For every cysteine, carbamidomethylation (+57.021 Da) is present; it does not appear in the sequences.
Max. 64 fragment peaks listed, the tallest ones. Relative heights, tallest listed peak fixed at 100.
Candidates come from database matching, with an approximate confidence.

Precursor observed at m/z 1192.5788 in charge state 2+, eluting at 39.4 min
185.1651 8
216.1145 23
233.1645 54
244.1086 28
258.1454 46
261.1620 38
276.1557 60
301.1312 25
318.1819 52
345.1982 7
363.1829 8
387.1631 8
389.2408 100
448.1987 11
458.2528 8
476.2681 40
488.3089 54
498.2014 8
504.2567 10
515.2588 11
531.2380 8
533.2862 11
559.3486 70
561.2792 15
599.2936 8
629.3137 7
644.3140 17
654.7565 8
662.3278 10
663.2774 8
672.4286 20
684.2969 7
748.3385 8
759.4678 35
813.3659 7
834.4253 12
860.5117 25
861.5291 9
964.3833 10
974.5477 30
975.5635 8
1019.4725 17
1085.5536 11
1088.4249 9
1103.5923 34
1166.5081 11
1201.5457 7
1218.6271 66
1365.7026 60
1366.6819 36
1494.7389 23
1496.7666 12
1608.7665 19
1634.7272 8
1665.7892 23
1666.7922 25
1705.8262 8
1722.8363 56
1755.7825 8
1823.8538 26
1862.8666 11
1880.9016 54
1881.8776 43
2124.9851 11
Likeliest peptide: LFGWGTGGNEFDENTSLAVIEK - almost certain, 99%
Precursor mass error: +4.1 ppm | Intensity explained: 79% | Backbone bonds with an ion: 19 of 21 | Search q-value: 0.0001
Fragment assignments:
216.1145: internal GW-CO
233.1645: a2
244.1086: internal GW
258.1454: y2-H2O
261.1620: b2
276.1557: y2
301.1312: internal GWG
318.1819: b3
389.2408: y3
448.1987: internal FGWG
476.2681: a4
488.3089: y4
504.2567: b4
533.2862: a5
559.3486: y5
561.2792: b5
644.3140: b6-H2O
662.3278: b6
672.4286: y6
759.4678: y7
860.5117: y8
974.5477: y9
1019.4725: b10
1103.5923: y10
1166.5081: b11
1218.6271: y11
1365.7026: y12
1494.7389: y13
1608.7665: y14
1665.7892: y15
1666.7922: y15 M+1
1722.8363: y16
1823.8538: y17
1862.8666: y18-H2O
1880.9016: y18

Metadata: The sample: organism: Plasmodium falciparum; strain: NF54; extract: streptavidin pull-down of biotinylated proteins; method: nanoLC-MS/MS Orbitrap Exploris 480 DDA positive mode. enzyme=trypsin. Peptide fragmentation: HCD.